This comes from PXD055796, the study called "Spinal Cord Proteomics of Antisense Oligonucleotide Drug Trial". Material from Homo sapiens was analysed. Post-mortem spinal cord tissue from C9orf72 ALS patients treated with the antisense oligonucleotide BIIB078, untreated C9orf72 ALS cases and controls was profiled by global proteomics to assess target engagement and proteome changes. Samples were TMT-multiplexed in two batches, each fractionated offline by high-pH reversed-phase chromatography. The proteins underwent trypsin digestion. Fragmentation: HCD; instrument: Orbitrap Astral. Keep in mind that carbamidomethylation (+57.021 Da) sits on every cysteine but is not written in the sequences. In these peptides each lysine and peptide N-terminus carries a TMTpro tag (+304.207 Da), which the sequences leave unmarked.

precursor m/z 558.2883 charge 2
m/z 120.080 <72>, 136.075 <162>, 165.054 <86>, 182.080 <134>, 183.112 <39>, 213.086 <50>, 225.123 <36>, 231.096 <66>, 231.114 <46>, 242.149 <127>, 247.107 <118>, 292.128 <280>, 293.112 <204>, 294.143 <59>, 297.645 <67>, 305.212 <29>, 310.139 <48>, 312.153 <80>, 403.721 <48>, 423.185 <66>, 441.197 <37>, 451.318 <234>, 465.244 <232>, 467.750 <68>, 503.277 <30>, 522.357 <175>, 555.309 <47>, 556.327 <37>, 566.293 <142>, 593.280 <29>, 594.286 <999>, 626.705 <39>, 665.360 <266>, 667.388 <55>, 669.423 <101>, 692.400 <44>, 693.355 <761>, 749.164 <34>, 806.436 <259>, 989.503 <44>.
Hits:
1) CVELGAY	80%
2) CEVLGAY	10%
These differ by one swap of neighbours.
Precursor neutral mass: 1114.562 Da
Assignments, taking the likeliest candidate: y1 = 182.080, y3 = 310.139, b1 = 465.244, b3 = 693.355, b4 = 806.436, y3-H2O = 292.128, a3 = 665.360, LGA internal = 242.149, imm Y = 136.075, tag ion = 305.212